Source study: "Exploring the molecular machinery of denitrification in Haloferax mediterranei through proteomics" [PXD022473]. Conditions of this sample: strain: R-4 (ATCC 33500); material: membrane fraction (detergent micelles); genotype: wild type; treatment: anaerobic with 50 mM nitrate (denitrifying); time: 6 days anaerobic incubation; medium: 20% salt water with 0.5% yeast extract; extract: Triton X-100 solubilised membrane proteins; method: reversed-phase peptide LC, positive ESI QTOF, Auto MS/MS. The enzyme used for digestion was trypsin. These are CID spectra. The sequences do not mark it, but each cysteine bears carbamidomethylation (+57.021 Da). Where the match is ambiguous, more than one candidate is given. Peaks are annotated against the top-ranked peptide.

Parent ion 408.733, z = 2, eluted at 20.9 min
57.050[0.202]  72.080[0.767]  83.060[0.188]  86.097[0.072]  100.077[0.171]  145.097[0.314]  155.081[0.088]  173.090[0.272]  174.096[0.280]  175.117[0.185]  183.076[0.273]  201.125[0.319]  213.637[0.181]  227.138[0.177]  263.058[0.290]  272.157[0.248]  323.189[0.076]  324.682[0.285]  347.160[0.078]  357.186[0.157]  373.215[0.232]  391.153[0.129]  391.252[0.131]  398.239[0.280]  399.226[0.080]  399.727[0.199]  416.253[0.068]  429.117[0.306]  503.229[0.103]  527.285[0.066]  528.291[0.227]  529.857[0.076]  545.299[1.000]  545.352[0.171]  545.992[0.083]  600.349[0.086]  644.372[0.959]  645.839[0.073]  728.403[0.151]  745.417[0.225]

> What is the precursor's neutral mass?
It is 815.451 Da, since (m/z − 1.00728) × 2 gives that value.

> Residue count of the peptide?
7 residues long.

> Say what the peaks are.
545.299: y4
644.372: y5
72.080: immonium V
145.097: a2
173.090: b2
272.157: b3
373.215: y6^2+
745.417: y6
399.727: precursor-H2O^2+
175.117: y1
728.403: y6-NH3
155.081: b2-H2O
399.226: y3-NH3
86.097: immonium L/I
416.253: y3
527.285: y4-H2O

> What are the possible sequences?
ATVEQLR
Estimated probability: 0.90
Close rivals: none found

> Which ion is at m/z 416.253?
Ion: y3. m/z: 416.253. Corresponds to the last 3 residues (QLR), charge 1+.

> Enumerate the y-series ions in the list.
y1, y3, y4, y5 and y6.